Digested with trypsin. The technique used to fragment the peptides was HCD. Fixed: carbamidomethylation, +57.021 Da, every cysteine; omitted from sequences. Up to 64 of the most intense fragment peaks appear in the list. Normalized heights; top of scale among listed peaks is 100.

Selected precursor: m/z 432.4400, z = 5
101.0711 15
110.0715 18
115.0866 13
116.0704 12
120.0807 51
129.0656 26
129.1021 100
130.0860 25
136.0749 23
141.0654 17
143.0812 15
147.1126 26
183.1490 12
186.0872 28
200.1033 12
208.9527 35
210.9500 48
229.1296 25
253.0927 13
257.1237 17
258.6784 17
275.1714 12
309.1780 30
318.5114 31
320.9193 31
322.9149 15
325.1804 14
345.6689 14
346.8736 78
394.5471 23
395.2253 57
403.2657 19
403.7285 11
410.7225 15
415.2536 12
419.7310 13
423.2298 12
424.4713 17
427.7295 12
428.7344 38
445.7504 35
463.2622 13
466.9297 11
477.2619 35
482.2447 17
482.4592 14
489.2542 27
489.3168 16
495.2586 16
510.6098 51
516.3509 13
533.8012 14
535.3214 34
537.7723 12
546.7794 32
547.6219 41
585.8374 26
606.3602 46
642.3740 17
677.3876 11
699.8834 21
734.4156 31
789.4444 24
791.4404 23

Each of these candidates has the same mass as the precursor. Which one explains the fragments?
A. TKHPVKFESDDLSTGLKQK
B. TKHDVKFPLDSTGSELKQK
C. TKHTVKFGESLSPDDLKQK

It's B: TKHDVKFPLDSTGSELKQK. Matched fragment ions of the b and y series: 5 for A, 14 for B and 5 for C.

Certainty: highly likely, 90%
Explained peaks:
mz,ion
129.1021,y1-H2O
395.2253,y7²⁺
120.0807,immonium F
428.7344,b7²⁺
477.2619,b8²⁺
445.7504,y8²⁺
546.7794,y10²⁺
318.5114,b8³⁺
147.1126,y1
130.0860,y1-NH3
789.4444,y7
394.5471,b10³⁺
403.2657,y3
110.0715,immonium H
258.6784,y4²⁺
101.0711,immonium Q
533.8012,b9²⁺
419.7310,b7-H2O²⁺
516.3509,y4
537.7723,y10-H2O²⁺
275.1714,y2
Likely also present: AGGAAGLFAK (2+), giving b2 129.0656, b3 186.0872, b4 257.1237, y5 535.3214, y6 606.3602, y8 734.4156, y9 791.4404